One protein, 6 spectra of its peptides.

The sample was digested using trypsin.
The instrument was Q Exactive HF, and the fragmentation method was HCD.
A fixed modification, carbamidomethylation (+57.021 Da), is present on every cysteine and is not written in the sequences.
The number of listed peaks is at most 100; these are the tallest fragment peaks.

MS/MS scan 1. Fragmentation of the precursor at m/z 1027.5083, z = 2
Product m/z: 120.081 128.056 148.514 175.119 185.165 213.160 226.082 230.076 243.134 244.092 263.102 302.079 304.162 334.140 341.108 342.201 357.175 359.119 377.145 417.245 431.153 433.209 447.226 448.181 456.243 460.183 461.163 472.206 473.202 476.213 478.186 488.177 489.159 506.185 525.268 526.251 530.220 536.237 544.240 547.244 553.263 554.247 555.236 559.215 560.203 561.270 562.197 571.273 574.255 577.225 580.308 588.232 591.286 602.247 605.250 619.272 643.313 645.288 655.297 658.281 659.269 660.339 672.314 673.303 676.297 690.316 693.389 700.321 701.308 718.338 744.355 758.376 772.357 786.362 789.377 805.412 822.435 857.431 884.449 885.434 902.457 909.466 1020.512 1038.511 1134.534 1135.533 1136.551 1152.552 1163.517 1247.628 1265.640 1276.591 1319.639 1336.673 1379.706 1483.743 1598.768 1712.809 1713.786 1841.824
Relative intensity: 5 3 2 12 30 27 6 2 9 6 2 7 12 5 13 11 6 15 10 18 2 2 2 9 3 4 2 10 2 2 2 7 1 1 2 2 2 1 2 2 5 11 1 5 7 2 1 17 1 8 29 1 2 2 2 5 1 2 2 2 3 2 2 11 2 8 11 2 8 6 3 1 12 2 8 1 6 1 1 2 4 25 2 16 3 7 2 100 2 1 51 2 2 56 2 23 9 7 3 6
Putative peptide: VLENDFAINESEIYLER
Match confidence: confident, 99%
Alternative assignments: -
Peak labels:
mz,ion
1152.552,y9
1336.673,y11
1265.640,y10
185.165,a2
580.308,y4
213.160,b2
909.466,y7
1483.743,y12
417.245,y3
571.273,b5
1038.511,y8
359.119,END internal
341.108,END-H2O internal
175.119,y1
772.357,b7-NH3
304.162,y2
554.247,b5-NH3
342.201,b3
693.389,y5
377.145,NDF internal
472.206,LEND internal
1598.768,y13
448.181,NDFA internal
243.134,LE internal
789.377,b7
701.308,b6-NH3
1712.809,y14
1135.533,y9-NH3
357.175,LEN internal
822.435,y6
718.338,b6
226.082,EN-H2O internal
244.092,EN internal
553.263,b5-H2O
334.140,DFA internal
120.081,immonium F
902.457,b8
1134.534,y9-H2O
456.243,b4
1319.639,y11-NH3
885.434,b8-NH3
230.076,ND internal
447.226,DFAI internal
263.102,DF internal
1247.628,y10-H2O
506.185,ENDF internal
805.412,y6-NH3
884.449,b8-H2O

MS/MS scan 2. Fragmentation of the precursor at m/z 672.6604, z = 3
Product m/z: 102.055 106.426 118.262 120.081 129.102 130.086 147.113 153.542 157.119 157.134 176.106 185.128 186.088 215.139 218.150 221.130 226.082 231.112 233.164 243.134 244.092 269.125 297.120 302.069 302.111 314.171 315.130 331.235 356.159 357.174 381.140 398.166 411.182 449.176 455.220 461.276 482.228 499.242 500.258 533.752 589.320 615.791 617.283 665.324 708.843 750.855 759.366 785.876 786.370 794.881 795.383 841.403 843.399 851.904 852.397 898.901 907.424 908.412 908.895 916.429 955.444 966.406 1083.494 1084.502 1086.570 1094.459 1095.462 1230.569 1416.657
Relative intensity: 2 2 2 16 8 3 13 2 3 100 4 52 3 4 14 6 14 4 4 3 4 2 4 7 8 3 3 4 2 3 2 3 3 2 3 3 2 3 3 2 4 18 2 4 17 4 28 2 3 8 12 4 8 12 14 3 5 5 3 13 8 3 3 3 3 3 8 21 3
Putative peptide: ALENATSVFQNHDEELAK
Match confidence: confident, 99%
Alternative assignments: -
Peak labels:
mz,ion
157.134,a2
185.128,b2
759.366,y13++
1230.569,y10
615.791,y10++
708.843,y12++
120.081,immonium F
226.082,EN-H2O internal
218.150,y2
916.429,y16++
147.113,y1
795.383,y14++ iso1
851.904,y15++
794.881,y14++
955.444,y8
129.102,y1-H2O
843.399,y15-NH3++
907.424,y16-H2O++
665.324,y11++
331.235,y3
215.139,LE-CO internal
841.403,y7
244.092,EN internal
589.320,y5
750.855,y13-NH3++
297.120,ENA-H2O internal
243.134,LE internal
1084.502,y9 iso1
1416.657,y12
130.086,y1-NH3
314.171,b3
186.088,NA internal
786.370,y14-NH3++
1083.494,y9
411.182,b4-NH3
499.242,b5
357.174,LEN internal
315.130,ENA internal
785.876,y14-H2O++
482.228,b5-NH3
533.752,y9-NH3++
102.055,immonium E

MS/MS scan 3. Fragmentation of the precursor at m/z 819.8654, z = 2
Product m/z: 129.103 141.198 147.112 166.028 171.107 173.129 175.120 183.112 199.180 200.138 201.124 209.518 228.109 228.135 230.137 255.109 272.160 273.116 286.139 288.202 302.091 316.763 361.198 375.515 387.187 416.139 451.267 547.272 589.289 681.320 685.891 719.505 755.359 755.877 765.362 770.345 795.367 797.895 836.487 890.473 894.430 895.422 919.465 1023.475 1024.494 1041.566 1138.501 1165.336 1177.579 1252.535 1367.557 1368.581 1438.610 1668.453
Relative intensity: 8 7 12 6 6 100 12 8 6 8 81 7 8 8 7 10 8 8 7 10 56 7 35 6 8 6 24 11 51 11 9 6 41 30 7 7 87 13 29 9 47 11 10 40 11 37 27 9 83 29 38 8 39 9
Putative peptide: SLADNDEVNDDYLR
Match confidence: confident, 99%
Alternative assignments: -
Peak labels:
mz,ion
173.129,a2
795.367,y6
201.124,b2
894.430,y7
1023.475,y8
1438.610,y12
1367.557,y11
1252.535,y10
1138.501,y9
451.267,y3
175.120,y1
681.320,y5
288.202,y2
387.187,b4
183.112,b2-H2O
272.160,b3
416.139,ADND internal

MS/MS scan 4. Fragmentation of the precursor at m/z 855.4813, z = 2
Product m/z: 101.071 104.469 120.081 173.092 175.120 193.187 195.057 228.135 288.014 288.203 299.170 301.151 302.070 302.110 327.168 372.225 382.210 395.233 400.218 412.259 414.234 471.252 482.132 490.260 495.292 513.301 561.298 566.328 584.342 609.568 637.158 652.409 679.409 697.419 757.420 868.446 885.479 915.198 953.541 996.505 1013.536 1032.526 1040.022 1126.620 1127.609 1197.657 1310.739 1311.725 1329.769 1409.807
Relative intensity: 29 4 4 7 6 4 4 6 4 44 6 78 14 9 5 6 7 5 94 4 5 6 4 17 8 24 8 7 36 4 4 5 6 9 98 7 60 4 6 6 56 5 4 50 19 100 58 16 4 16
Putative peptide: TAQVIALQQPVASDLR
Match confidence: confident, 99%
Alternative assignments: -
Peak labels:
mz,ion
1197.657,y11
757.420,y7
400.218,b4
301.151,b3
885.479,y8
1310.739,y12
1013.536,y9
1126.620,y10
288.203,y2
584.342,b6
101.071,immonium Q
513.301,b5
490.260,y4
1409.807,y13
697.419,b7
561.298,y5
495.292,b5-H2O
173.092,b2
868.446,y8-NH3
566.328,b6-H2O
382.210,b4-H2O
299.170,AQV internal
372.225,a4
679.409,b7-H2O
953.541,b9
228.135,QV internal
175.120,y1
996.505,y9-NH3

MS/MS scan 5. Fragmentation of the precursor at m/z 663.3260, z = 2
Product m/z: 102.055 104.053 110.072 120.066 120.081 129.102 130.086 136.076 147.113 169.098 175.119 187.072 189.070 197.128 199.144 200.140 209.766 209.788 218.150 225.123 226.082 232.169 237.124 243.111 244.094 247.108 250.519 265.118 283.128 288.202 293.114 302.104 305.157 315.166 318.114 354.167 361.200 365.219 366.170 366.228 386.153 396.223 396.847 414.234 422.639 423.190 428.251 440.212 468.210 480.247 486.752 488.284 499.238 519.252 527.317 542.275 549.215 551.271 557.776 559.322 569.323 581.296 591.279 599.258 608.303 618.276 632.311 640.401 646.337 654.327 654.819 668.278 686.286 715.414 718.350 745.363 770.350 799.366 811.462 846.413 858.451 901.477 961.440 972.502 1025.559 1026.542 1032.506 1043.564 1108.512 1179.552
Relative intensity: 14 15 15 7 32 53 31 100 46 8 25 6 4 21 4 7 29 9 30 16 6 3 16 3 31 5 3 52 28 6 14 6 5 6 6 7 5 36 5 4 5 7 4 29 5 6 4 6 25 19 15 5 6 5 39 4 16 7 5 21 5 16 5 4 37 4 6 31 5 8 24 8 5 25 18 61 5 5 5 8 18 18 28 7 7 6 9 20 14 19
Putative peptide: [Gln->pyro-Glu]-QIENLHQDFAK
Match confidence: confident, 99%
Alternative assignments: -
Peak labels:
mz,ion
745.363,y6
129.102,y1-H2O
147.113,y1
608.303,y5
365.219,y3
120.081,immonium F
244.094,EN internal
130.086,y1-NH3
218.150,y2
961.440,b8
468.210,b4
654.819,prec-NH3++
197.128,a2
480.247,y4
1179.552,b10
858.451,y7
718.350,b6
225.123,b2
581.296,b5
486.752,y8++
110.072,immonium H
102.055,immonium E
1108.512,b9
654.327,prec-H2O++
846.413,b7
972.502,y8
354.167,b3
200.140,y2-H2O
551.271,y9++
226.082,EN-H2O internal
440.212,a4
591.279,y5-NH3
Looks chimeric with: EYMGEGVAAEIR (2+), giving y1 175.119, y2 288.202, b2 293.114, y4 488.284, y5 559.322, y7 715.414, y9 901.477

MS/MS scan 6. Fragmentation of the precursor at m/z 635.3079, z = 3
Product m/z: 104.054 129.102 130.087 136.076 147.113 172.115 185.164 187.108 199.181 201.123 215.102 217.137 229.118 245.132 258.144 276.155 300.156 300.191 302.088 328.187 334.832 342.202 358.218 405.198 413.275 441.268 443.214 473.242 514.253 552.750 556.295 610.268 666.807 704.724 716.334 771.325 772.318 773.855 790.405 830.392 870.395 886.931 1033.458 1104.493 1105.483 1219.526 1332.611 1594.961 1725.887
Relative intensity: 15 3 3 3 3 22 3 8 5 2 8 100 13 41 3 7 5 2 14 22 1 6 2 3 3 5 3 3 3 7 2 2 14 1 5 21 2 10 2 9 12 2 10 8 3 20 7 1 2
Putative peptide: MLLDVIDAYVHNDEEK
Match confidence: confident, 99%
Alternative assignments: -
Peak labels:
mz,ion
217.137,a2
245.132,b2
328.187,LDV internal
771.325,y6
1219.526,y10
104.054,immonium M
666.807,y11++
229.118,LD internal
870.395,y7
773.855,y13++
1033.458,y8
830.392,y14++
187.108,DV-CO internal
215.102,DV internal
1104.493,y9
552.750,y9++
1332.611,y11
276.155,y2
342.202,LLD internal
716.334,y12++
300.156,IDA internal
441.268,LLDV internal
147.113,y1
473.242,b4
130.087,y1-NH3
129.102,y1-H2O
258.144,y2-H2O
136.076,immonium Y
405.198,y3
443.214,DVID internal
358.218,b3
610.268,y10++
201.123,LD-CO internal
886.931,y15++

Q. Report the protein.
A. Phosphate-specific transport system accessory protein PhoU (BSQ49_08555, A0A3Q8CMB7, Liquorilactobacillus hordei).

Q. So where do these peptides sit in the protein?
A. QIENLHQDFAK (8-18), ALENATSVFQNHDEELAK (26-43), VLENDFAINESEIYLER (45-61), TAQVIALQQPVASDLR (63-78), MLLDVIDAYVHNDEEK (130-145), SLADNDEVNDDYLR (148-161).

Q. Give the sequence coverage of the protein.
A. 92 out of 225 residues (41%).